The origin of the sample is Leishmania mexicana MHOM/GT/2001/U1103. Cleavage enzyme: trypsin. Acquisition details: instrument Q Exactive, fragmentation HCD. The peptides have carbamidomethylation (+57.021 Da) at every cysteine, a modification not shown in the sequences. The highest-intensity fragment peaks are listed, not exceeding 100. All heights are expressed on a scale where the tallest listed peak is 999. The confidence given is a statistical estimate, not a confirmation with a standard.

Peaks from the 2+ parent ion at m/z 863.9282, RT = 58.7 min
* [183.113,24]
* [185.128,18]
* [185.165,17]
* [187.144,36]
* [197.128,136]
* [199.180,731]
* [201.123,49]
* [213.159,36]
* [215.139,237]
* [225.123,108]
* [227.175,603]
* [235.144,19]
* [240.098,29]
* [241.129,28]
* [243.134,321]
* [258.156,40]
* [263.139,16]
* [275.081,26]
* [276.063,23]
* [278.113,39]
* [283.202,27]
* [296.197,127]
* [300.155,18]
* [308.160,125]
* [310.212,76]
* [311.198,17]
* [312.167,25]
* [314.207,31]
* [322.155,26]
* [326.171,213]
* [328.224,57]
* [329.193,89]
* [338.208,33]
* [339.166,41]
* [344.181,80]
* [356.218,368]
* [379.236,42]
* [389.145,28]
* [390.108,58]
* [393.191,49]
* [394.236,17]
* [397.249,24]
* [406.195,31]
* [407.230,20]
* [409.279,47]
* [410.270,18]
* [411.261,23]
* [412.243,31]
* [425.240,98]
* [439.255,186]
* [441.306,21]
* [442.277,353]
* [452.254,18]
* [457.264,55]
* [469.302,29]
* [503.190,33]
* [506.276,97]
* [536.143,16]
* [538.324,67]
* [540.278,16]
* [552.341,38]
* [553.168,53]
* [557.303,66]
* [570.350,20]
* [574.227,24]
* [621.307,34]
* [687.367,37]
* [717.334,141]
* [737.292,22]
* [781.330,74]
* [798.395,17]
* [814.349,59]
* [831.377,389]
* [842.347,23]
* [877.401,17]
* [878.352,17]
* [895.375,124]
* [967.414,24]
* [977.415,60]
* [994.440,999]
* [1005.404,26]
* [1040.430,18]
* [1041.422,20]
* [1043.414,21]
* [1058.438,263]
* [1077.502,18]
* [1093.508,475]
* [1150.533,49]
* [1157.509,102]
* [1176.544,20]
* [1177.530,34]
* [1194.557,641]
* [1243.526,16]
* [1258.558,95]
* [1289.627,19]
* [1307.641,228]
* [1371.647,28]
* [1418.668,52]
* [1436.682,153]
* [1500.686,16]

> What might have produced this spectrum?
LLELTVYNCDLAM[+15.9949]R (confidence 99%)

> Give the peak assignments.
994.44	y8-64
199.18	a2
1194.56	y10-64
227.18	b2
1093.51	y9-64
831.38	y7-64
356.22	b3
442.28	y4-64
1058.44	y8
1307.64	y11-64
326.17	int ELT-18
1436.68	y12-64
717.33	y6-64
296.20	int LTV-18
895.38	y7
1157.51	y9
506.28	y4
1258.56	y10
329.19	y3-64
344.18	int ELT
781.33	y6
557.30	y5-64
390.11	int NCD
328.22	a3
457.26	int LELT
553.17	int YNCD
393.19	y3
258.16	y2-64
552.34	b5-18
621.31	y5
503.19	int NCDL
338.21	b3-18
314.21	int LTV
469.30	b4
1371.65	y11
322.16	y2
441.31	a4
1041.42	y8-17
570.35	b5
1040.43	y8-18
300.16	int DLA
878.35	y7-17
1500.69	y12

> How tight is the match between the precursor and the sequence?
theoretical_mz=863.9288; error=-0.7 ppm.

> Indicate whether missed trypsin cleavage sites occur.
No.

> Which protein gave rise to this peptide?
Paraflagellar rod protein 1D (LMXM_08_29_1750, E9ALP8), residues 374 to 387 (other genes whose proteins hold it: 1).

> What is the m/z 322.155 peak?
The ion at m/z 322.155 is y2, corresponding to the last 2 residues (MR), charge 1+.